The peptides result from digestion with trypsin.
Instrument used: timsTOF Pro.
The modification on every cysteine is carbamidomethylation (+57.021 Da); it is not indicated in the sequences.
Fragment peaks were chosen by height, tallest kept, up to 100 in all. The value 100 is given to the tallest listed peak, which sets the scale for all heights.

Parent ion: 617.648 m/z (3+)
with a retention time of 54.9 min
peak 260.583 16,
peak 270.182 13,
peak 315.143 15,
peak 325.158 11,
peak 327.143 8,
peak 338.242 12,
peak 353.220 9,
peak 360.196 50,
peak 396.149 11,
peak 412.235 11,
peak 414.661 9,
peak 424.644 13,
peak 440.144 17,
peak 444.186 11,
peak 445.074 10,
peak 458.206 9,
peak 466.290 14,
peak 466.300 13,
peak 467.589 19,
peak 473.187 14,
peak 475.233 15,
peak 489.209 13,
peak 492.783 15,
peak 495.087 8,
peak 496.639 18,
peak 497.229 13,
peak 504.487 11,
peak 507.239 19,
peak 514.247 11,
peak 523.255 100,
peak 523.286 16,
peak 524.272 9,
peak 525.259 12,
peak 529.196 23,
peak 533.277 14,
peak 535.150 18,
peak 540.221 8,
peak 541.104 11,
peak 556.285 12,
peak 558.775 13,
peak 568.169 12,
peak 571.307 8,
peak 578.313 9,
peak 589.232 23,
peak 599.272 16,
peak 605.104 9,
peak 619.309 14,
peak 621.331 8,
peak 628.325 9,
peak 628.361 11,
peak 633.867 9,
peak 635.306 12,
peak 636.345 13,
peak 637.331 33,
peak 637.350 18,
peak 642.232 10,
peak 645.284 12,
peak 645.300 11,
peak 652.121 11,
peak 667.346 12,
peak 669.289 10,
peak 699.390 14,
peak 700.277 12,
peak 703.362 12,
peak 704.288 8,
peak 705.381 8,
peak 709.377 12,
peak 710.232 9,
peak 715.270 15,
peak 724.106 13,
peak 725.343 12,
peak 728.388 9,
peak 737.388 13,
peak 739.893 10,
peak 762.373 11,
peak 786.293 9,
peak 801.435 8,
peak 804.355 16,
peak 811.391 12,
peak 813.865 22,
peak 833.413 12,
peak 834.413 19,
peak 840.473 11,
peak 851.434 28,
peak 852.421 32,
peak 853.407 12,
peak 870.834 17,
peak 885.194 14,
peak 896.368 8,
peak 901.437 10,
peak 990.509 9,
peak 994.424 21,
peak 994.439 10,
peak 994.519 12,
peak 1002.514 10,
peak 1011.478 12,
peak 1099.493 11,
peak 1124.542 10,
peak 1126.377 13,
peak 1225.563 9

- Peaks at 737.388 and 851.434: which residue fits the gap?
  The gap is 114.046, which matches asparagine (N), residue mass 114.043.

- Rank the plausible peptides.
  #1 VGLIENTLCNTLYGQR (prob. 99%)

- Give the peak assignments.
  270.182 -> b3; 360.196 -> y3; 489.209 -> internal NTLC; 497.229 -> y8-H2O++; 523.255 -> y4; 619.309 -> y5-NH3; 636.345 -> y5; 709.377 -> b7-H2O; 737.388 -> y6; 833.413 -> y7-H2O; 834.413 -> y7-NH3; 840.473 -> b8; 851.434 -> y7; 994.439 -> y8-NH3; 1011.478 -> y8; 1124.542 -> y9

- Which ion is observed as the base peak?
  Ion: y4. m/z: 523.255. Corresponds to the last 4 residues (YGQR), charge 1+.